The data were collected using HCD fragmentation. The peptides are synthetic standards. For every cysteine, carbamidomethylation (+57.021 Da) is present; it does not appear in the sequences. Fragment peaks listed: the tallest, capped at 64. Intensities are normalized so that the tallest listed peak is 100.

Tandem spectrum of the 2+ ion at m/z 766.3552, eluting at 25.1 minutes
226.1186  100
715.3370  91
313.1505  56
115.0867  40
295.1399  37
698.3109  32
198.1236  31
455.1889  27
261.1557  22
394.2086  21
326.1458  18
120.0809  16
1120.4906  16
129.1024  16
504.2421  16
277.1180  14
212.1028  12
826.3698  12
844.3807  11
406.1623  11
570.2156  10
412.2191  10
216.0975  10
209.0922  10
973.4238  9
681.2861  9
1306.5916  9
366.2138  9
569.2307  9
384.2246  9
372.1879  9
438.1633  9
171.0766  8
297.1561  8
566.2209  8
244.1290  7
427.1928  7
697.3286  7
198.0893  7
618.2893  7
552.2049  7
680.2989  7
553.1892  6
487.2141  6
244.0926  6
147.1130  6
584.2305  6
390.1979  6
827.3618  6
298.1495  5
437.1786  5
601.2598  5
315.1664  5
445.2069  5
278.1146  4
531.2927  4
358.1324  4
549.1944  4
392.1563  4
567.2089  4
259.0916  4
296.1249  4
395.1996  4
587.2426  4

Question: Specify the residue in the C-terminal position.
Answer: Lysine, K.

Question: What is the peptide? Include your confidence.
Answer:
1. PQSVFEEPNNENK (confidence 0.99)

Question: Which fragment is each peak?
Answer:
| m/z | ion |
|---|---|
| 226.1186 | b2 |
| 715.3370 | y6 |
| 313.1505 | b3 |
| 295.1399 | b3-18 |
| 698.3109 | y6-17 |
| 198.1236 | a2 |
| 455.1889 | int. EPNN |
| 261.1557 | y2 |
| 394.2086 | b4-18 |
| 326.1458 | int. PNN |
| 120.0809 | imm. F |
| 1120.4906 | y9 |
| 129.1024 | y1-18 |
| 504.2421 | y4 |
| 277.1180 | int. FE |
| 212.1028 | int. PN |
| 826.3698 | y7-18 |
| 844.3807 | y7 |
| 406.1623 | int. FEE |
| 412.2191 | b4 |
| 216.0975 | int. QS |
| 209.0922 | b2-17 |
| 973.4238 | y8 |
| 1306.5916 | y11 |
| 569.2307 | int. PNNEN |
| 384.2246 | a4 |
| 372.1879 | y3-18 |
| 297.1561 | int. QSV-18 |
| 244.1290 | y2-17 |
| 697.3286 | y6-18 |
| 198.0893 | int. QS-18 |
| 618.2893 | y5 |
| 487.2141 | y8^2 |
| 244.0926 | int. NE |
| 147.1130 | y1 |
| 390.1979 | y3 |
| 601.2598 | y5-17 |
| 315.1664 | int. QSV |
| 259.0916 | int. EE |
| 296.1249 | b3-17 |

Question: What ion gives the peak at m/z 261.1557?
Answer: m/z 261.1557, ion y2, the last 2 residues (NK), charge 1+.

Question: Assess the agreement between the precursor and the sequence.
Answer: Compared with the calculated m/z (766.3548), the error amounts to +0.5 ppm.

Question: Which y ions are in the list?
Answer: y1, y2, y3, y4, y5, y6, y7, y8, y9 and y11.

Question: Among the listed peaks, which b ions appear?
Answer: b2, b3 and b4.